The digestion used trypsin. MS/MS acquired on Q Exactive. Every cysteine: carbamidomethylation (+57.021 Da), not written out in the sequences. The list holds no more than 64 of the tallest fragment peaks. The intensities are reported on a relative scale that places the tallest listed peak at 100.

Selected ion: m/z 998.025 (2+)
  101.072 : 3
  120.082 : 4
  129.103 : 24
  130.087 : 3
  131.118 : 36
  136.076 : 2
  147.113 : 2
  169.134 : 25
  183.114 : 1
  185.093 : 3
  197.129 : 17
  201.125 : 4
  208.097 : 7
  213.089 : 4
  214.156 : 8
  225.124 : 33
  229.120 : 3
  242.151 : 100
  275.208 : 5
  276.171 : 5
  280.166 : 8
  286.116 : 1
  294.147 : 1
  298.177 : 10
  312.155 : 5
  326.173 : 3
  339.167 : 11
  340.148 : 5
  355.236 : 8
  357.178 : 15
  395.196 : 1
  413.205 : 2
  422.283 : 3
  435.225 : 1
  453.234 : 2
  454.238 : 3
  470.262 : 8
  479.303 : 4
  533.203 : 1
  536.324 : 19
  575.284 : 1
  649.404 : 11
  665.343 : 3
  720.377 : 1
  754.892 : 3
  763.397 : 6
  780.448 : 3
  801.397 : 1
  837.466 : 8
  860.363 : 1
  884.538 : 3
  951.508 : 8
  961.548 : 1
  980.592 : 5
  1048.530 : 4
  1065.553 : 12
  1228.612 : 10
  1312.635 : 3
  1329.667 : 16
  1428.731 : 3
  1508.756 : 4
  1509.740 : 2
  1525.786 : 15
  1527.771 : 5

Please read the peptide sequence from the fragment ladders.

The neutral mass is 1994.035 Da for the 2+ precursor at m/z 998.025.

Reading the y ions from the C-terminus, with water plus a proton (19.018) as the start:
y1 147.113: +128.095 = K
y2 275.208: +128.095 = K
y3 422.283: +147.075 = F
y4 479.303: +57.020 = G
y5 536.324: +57.021 = G
y6 649.404: +113.080 = L/I
y7 780.448: +131.044 = M
y8 837.466: +57.018 = G
y9 951.508: +114.042 = N
y10 1065.553: +114.045 = N
y11 1228.612: +163.059 = Y
y12 1329.667: +101.055 = T
y13 1428.731: +99.064 = V
y14 1525.786: +97.055 = P
Intact peptide (MH+) less the final y ion: 469.26 = unidentified residues

In the b series, reading runs from the N-terminus and begins at a proton (1.007):
b2 242.151: +241.144 = a gap that may be L/I + Q (this step gives no order)
b3 355.236: +113.085 = L/I
b4 470.262: +115.026 = D

These singly charged ions give only part of the sequence: <gap 241.144>LDPVTYNNGMLGGFKK. L = Leu or Ile.

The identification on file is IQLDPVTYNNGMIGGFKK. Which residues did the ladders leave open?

241.144: IQ, 241.143 by calculation
Its calculated mass is 1994.030 Da, and the precursor gives 1994.035.

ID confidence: confident, 99%
Annotated peaks:
b2: 242.15
b2-NH3: 225.12
int PV-CO: 169.13
y1-H2O: 129.10
y5: 536.32
int PV: 197.13
y12: 1329.67
y14: 1525.79
int QLD: 357.18
y10: 1065.55
y6: 649.40
y11: 1228.61
int PVT: 298.18
y9: 951.51
b4: 470.26
int PVT-H2O: 280.17
a2: 214.16
b3: 355.24
y8: 837.47
y14++: 763.40
y2: 275.21
int FK: 276.17
int DPV: 312.16
y10-NH3: 1048.53
immonium F: 120.08
int VT: 201.13
y14-NH3: 1508.76
int DP: 213.09
y4: 479.30
y13: 1428.73
y12-NH3: 1312.64
immonium Q: 101.07
int DP-CO: 185.09
int LD: 229.12
y14-NH3++: 754.89
int LDP: 326.17
y7: 780.45
y12++: 665.34
y1-NH3: 130.09
y3: 422.28
immonium Y: 136.08
b4-NH3: 453.23
y1: 147.11
int DPVT: 413.21
int PVTYN: 575.28
int NNG: 286.12
int VT-H2O: 183.11